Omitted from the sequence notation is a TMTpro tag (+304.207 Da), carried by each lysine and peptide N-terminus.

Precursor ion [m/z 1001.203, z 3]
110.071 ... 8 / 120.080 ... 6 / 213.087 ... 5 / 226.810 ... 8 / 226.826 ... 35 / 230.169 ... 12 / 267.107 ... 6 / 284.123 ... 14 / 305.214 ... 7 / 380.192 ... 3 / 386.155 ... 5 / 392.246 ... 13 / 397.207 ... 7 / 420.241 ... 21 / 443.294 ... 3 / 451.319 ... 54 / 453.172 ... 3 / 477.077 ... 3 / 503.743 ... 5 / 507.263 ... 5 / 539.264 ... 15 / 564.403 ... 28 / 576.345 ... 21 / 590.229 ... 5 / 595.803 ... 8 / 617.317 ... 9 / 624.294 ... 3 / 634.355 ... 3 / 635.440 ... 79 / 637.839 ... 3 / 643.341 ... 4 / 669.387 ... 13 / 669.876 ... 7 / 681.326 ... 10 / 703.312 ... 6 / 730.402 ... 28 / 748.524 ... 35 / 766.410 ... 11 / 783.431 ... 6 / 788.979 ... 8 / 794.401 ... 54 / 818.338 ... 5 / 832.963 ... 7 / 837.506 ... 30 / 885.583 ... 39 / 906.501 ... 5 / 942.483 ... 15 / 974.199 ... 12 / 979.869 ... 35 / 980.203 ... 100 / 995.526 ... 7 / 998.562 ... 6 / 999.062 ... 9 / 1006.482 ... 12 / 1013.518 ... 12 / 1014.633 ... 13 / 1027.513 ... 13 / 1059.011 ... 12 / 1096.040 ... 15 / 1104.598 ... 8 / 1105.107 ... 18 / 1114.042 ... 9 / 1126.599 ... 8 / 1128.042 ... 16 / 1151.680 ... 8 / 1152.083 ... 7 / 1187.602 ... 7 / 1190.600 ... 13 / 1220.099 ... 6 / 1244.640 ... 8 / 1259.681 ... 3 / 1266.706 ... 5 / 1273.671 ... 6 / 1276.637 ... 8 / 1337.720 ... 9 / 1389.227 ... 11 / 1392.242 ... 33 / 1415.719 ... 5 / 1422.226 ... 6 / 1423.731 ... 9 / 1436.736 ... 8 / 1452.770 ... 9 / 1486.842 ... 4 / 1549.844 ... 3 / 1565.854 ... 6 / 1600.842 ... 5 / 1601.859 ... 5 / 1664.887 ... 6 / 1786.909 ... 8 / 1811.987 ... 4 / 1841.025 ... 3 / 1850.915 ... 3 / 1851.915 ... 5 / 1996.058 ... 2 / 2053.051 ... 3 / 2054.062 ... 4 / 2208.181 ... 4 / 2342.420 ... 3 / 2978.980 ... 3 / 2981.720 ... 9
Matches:
1. DM[Oxidation]GGLPDALFVIDADHEHIAIK (99%)
Monoisotopic mass: 3000.5876 Da
Explained intensity: 68%
Ion assignments: 980.203 precursor-CH4SO^3+i | 635.440 y3 | 451.319 y1 | 794.401 b5 | 885.583 y5 | 748.524 y4 | 979.869 precursor-CH4SO^3 | 730.402 b5-CH4SO | 564.403 y2 | 576.345 y7^2 | 420.241 b1 | 1105.107 y17^2+i | 942.483 b7-CH4SO | 284.123 PDA internal | 1190.600 b9 | 1014.633 y6 | 392.246 a1 | 1006.482 b7 | 1013.518 b8-CH4SO | 1059.011 b17^2 | 766.410 a5 | 681.326 b4 | 617.317 b4-CH4SO | 999.062 y15^2+i | 1452.770 y10 | 110.071 imm H | 1104.598 y17^2 | 1151.680 y7 | 1126.599 b9-CH4SO | 1436.736 b11 | 1786.909 b15-CH4SO | 995.526 precursor-NH3^3 | 832.963 y12^2 | 397.207 LPDA internal | 305.214 cleaved tag | 1565.854 y11 | 783.431 y11^2 | 120.080 imm F | 1273.671 b10-CH4SO | 267.107 HE internal | 998.562 y15^2 | 1266.706 y8 | 906.501 y13^2 | 1851.915 b15+i | 213.087 PD internal | 1600.842 b13-CH4SO | 1811.987 y13 | 2208.181 y17 | 643.341 PDALFV internal | 1850.915 b15 | 624.294 b3 | 380.192 EHI internal | 453.172 ADHE internal | 443.294 y5^2

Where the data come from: Proteolysis was carried out with trypsin. The mass spectrometer used for acquisition was Orbitrap Fusion Lumos.